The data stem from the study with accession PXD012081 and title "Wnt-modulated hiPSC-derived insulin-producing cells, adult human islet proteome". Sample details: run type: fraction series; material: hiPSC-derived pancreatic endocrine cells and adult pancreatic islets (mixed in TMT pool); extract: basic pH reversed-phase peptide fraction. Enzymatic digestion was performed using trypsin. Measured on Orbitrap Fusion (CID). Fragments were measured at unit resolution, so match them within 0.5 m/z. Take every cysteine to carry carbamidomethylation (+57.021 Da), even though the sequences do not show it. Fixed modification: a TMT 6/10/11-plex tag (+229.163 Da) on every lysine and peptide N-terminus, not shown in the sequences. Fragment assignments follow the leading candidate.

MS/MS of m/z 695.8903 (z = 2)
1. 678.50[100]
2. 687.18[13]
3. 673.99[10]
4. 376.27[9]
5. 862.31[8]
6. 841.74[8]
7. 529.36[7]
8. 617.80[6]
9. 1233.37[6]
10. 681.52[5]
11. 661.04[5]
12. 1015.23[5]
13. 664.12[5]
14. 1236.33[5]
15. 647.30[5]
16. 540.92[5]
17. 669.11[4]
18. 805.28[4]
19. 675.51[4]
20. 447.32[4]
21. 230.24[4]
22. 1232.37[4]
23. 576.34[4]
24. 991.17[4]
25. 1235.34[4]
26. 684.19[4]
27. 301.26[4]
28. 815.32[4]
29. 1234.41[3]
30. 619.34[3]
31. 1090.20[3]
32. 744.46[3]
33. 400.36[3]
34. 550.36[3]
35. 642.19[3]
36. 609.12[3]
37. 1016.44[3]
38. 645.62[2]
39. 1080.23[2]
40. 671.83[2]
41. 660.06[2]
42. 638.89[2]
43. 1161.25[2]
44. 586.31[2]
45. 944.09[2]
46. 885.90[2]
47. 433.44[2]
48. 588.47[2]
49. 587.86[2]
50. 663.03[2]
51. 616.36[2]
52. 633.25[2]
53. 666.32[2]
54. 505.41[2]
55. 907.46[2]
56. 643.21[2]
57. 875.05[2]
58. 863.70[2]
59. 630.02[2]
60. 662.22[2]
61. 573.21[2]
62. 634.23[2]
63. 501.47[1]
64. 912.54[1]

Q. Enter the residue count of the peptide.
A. The peptide has 8 residues.

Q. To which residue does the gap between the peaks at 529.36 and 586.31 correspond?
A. The step is 56.95; glycine (G) has residue mass 57.02 and matches it.

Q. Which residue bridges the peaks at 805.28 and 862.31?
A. Observed 57.03, residue mass 57.02, matched to glycine (G).

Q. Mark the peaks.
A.
301.26  b1
376.27  y1
529.36  b3
586.31  b4
619.34  y3
805.28  y4
862.31  y5
1015.23  b7

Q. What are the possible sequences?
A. AVEGWNEK
Est. probability: 99%

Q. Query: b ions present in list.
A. b1, b3, b4 and b7.

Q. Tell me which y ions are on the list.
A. y1, y3, y4 and y5.